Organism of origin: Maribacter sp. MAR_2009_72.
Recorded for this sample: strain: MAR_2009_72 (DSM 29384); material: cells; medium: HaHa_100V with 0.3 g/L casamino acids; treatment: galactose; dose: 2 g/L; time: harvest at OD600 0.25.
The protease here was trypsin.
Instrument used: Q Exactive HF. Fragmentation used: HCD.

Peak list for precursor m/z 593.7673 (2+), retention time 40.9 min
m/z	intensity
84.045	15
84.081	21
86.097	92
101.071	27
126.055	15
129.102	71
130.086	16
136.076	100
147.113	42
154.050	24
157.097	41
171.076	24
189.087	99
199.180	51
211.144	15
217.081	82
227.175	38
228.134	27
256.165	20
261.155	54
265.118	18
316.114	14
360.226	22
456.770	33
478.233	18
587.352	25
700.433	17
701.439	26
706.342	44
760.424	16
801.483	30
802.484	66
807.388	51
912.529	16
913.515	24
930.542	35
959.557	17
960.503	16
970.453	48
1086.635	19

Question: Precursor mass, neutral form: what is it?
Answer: Take the m/z, subtract 1.00728, multiply what remains by 2, and you get 1185.520 Da.

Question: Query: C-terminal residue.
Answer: K = lysine.

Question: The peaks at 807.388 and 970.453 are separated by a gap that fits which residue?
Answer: A residue mass of 163.063, that of tyrosine (Y), matches the observed gap of 163.065.

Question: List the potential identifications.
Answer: SEYTLDEAMK (prob. 99%)

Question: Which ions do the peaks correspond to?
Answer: 147.113: y1, 478.233: y4, 706.342: y6, 807.388: y7, 970.453: y8, 217.081: b2, 129.102: y1-H2O, 130.086: y1-NH3, 189.087: a2, 265.118: internal YT, 316.114: internal DEA, 84.045: imm E-H2O, 84.081: imm K-NH3, 86.097: imm L/I, 136.076: imm Y
Probable second peptide in the scan: VGVQTINLVNK/2 at m/z 592.85, with 157.097: b2, 256.165: b3, 261.155: y2, 360.226: y3, 587.352: y5, 700.433: y6, 801.483: y7